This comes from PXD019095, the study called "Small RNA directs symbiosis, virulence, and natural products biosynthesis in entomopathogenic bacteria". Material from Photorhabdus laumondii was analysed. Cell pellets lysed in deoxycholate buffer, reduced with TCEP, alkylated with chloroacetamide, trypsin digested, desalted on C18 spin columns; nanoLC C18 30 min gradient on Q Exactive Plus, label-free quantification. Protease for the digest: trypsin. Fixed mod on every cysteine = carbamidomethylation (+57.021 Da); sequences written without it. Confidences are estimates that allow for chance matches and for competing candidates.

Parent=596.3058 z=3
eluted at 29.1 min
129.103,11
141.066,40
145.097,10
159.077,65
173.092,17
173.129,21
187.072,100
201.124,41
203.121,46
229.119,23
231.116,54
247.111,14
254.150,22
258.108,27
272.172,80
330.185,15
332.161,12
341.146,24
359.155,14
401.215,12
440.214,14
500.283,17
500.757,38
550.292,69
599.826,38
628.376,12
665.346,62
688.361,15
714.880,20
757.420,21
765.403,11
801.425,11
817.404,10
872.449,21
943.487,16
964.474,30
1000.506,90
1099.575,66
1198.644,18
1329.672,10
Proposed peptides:
* GEATVMVVGADEKVEPR 0.99
Chemical formula: C75H127N21O27S; Calculated monoisotopic mass: 1785.8931 Da; Error: +1.4 ppm; Matched intensity: 87%; From protein: Efflux RND transporter periplasmic adaptor subunit (GPY51_11165, A0A6L9JMP3); Residues: 321-337; Species: Photorhabdus laumondii; Measured neutral mass: 1785.896 Da; Order not fixed by the main ion series: G1-E2, P16-R17
Explained peaks: 145.10 AT-CO internal, 159.08 a2, 173.09 AT internal, 173.13 TV-CO internal, 187.07 b2, 201.12 TV internal, 203.12 VM-CO internal, 229.12 VE internal, 231.12 VM internal, 258.11 b3, 272.17 y2, 330.19 VMV internal, 332.16 TVM internal, 341.15 b4-H2O, 359.16 b4, 401.22 y3, 440.21 b5-H2O, 500.28 y4, 500.76 y9^2, 550.29 y10^2, 599.83 y11^2, 628.38 y5, 665.35 y12^2, 714.88 y13^2, 757.42 y6, 765.40 y14^2, 872.45 y7, 943.49 y8, 1000.51 y9, 1099.58 y10, 1198.64 y11